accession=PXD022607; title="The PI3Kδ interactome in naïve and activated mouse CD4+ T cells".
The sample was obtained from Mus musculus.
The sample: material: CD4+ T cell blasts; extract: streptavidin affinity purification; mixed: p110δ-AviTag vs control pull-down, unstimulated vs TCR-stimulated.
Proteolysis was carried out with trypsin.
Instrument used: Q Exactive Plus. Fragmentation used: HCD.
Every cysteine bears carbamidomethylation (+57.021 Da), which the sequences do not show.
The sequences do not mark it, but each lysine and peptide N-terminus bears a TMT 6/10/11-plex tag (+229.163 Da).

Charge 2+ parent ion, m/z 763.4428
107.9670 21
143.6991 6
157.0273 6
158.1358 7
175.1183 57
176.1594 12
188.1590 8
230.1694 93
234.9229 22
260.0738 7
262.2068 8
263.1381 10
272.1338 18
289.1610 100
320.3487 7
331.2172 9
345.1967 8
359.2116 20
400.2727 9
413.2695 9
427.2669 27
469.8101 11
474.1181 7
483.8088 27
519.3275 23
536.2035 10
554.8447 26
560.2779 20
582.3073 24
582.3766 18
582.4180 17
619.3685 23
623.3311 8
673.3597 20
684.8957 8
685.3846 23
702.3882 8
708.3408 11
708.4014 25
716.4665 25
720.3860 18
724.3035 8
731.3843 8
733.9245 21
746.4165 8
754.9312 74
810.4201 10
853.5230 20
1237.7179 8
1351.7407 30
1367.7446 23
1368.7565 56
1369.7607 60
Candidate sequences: {"EKHLAAENR": "99%"}
Share of listed intensity explained: 50%
Cleavages seen: 8 of 8
Source protein: Myosin-9 (Myh9, Q8VDD5)
Location: 859-867
Species: Mus musculus
Precursor neutral mass: 1524.871 Da
Order not shown by the fragments: none
Peak assignments: 175.1183 [y1], 230.1694 [cleaved tag], 272.1338 [y2-NH3], 289.1610 [y2], 331.2172 [a1], 359.2116 [b1], 483.8088 [b4++], 519.3275 [b5++], 554.8447 [b6++], 560.2779 [y5], 619.3685 [b7++], 673.3597 [y6], 716.4665 [b2], 754.9312 [precursor-NH3++], 810.4201 [y7], 853.5230 [b3], 1237.7179 [b7]